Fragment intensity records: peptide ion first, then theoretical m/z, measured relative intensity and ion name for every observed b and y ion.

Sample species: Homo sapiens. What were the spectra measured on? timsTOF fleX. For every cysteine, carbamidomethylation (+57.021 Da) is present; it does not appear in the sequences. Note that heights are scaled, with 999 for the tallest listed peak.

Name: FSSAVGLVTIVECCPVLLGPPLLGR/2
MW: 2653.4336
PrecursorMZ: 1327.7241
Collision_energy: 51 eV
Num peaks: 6
822.520 999 y8+
862.467 119 b9+
935.604 309 y9+
975.551 380 b10+
1074.619 844 b11+
1131.725 119 y11+

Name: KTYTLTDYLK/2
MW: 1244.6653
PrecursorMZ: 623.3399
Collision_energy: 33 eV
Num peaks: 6
823.420 101 b7+
853.467 798 y7+
986.483 284 b8+
1016.530 458 y8+
1099.567 302 b9+
1117.578 999 y9+

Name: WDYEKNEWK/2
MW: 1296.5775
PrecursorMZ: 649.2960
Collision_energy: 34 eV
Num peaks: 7
594.219 397 b4+
833.415 780 y6+
836.357 178 b6+
965.400 164 b7+
996.479 739 y7+
1111.505 999 y8+
1151.479 643 b8+

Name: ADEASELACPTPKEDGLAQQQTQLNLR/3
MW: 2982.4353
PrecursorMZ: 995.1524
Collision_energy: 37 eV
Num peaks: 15
685.816 599 b13++
787.347 450 b8+
872.495 225 y7+
892.904 100 b17++
919.990 425 y16++
928.423 225 b18++
947.378 433 b9+
992.452 475 b19++
1000.553 441 y8+
1019.040 999 y18++
1044.430 416 b10+
1056.481 225 b20++
1099.055 383 y19++
1128.612 441 y9+
1134.574 166 y20++

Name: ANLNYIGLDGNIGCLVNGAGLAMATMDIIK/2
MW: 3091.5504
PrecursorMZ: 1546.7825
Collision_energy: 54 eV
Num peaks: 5
922.474 446 y8+
974.494 232 b9+
993.511 749 y9+
1031.516 178 b10+
1163.616 999 y11+

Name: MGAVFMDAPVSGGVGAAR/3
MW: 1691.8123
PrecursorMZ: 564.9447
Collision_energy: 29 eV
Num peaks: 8
506.243 328 b5+
823.348 156 b8+
870.479 453 y10+
920.400 796 b9+
941.516 999 y11+
1019.469 437 b10+
1056.543 156 y12+
1106.501 812 b11+

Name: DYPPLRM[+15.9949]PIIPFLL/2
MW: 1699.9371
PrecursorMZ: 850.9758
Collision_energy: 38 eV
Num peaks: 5
889.424 229 b7+
959.563 999 y8+
1099.560 895 b9+
1115.665 624 y9+
1212.645 458 b10+

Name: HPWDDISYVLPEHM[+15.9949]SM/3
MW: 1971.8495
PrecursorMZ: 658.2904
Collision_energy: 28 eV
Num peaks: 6
747.280 430 y6+
851.368 400 b7+
860.364 815 y7+
959.432 154 y8+
1014.432 968 b8+
1113.500 999 b9+

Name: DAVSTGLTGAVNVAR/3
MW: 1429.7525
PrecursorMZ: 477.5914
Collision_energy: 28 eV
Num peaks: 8
474.219 628 b5+
644.325 128 b7+
686.394 166 y7+
900.526 461 y9+
957.548 128 y10+
1058.595 269 y11+
1086.543 269 b12+
1145.627 999 y12+

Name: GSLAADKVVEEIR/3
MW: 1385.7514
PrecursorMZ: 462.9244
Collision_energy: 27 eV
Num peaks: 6
515.246 354 b6+
744.425 435 y6+
872.520 999 y7+
987.547 628 y8+
1058.584 774 y9+
1129.621 387 y10+

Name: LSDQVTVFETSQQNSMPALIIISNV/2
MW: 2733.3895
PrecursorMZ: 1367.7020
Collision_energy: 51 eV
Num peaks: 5
743.393 999 b7+
890.462 708 b8+
939.587 958 y9+
1019.504 666 b9+
1070.628 319 y10+

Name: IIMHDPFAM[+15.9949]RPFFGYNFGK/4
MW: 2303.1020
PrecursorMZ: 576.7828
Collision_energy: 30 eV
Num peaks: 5
799.385 809 y13++
847.911 174 y14++
905.424 856 y15++
920.439 999 b15++
973.954 190 y16++